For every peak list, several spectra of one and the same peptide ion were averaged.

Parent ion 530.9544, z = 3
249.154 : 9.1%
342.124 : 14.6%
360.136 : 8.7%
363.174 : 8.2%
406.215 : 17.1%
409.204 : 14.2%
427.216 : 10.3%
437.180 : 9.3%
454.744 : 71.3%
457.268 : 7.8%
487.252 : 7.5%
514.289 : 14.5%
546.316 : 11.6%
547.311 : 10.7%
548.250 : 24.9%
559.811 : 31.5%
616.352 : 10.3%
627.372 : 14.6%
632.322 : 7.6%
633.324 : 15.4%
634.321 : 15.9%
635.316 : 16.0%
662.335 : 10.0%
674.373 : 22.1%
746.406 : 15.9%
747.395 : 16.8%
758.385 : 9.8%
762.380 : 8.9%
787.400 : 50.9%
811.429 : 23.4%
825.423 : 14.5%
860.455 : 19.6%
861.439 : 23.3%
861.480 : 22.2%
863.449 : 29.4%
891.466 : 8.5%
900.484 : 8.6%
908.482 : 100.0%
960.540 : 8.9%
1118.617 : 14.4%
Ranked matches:
  EETIPIPHQNAITK (90%)
PTMs: none | Formula: C70H115N19O23 | Intensity explained: 47% | Bond coverage: 6 of 13 | Order not shown by the fragments: E1-T3, P5-I6, N10-K14
Annotated peaks: {"546.32": "y5", "674.37": "y6", "811.43": "y7", "406.22": "y7++", "908.48": "y8", "454.74": "y8++", "1118.62": "y10", "559.81": "y10++", "616.35": "y11++", "360.14": "b3", "342.12": "b3-H2O", "363.17": "internal PHQ", "548.25": "internal PHQNA"}

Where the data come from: Sample source (organism): Zea mays. Fragmentation mode: CID.